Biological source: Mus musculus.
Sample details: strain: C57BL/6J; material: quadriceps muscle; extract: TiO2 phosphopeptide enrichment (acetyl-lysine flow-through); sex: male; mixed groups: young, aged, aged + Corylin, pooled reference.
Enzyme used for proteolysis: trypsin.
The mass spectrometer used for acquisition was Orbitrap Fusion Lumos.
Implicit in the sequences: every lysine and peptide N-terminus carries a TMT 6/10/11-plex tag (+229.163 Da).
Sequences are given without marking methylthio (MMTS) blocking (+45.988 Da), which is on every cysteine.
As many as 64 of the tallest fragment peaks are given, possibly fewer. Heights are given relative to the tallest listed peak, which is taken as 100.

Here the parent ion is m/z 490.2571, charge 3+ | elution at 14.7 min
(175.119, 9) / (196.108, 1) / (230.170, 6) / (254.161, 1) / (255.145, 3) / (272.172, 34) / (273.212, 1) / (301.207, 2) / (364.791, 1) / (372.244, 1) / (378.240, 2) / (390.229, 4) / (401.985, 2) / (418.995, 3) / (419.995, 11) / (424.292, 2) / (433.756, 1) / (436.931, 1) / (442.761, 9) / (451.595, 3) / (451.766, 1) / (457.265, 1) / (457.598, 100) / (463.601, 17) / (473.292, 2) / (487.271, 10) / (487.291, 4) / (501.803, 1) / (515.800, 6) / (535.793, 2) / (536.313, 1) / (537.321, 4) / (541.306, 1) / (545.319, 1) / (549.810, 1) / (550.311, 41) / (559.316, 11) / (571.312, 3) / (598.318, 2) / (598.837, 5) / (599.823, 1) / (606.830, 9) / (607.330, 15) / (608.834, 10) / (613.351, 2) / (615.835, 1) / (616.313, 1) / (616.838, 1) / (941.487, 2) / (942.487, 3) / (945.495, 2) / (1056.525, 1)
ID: AADEKGS(ph)PR (confidence 99%)
PTMs: phosphorylation on S7 | Elemental formula: C53[13C]8H104N15[15N]2O22P | Theoretical neutral mass: 1467.7489 Da | Explained intensity: 66% | Backbone bonds with an ion: 8 of 8 | From protein: Splicing regulatory glutamine/lysine-rich protein 1 (Srek1, Q8BZX4) | Position in protein: 459-467 | Protein's organism: Mus musculus | Neutral mass: 1467.749 Da
Identified fragments: 175.12 is y_1, 272.17 is y_2, 301.21 is b_1, 372.24 is b_2, 487.27 is b_3, 616.31 is b_4, 487.29 is b_5^2+, 515.80 is b_6^2+, 254.16 is y_2-18, 255.15 is y_2-17, 378.24 is y_5-98^2+, 442.76 is y_6-98^2+, 535.79 is y_8-98^2+, 550.31 is b_7-98^2+, 598.84 is b_8-98^2+, 273.21 is a_1, 457.60 is parent-98^3+, 230.17 is tag ion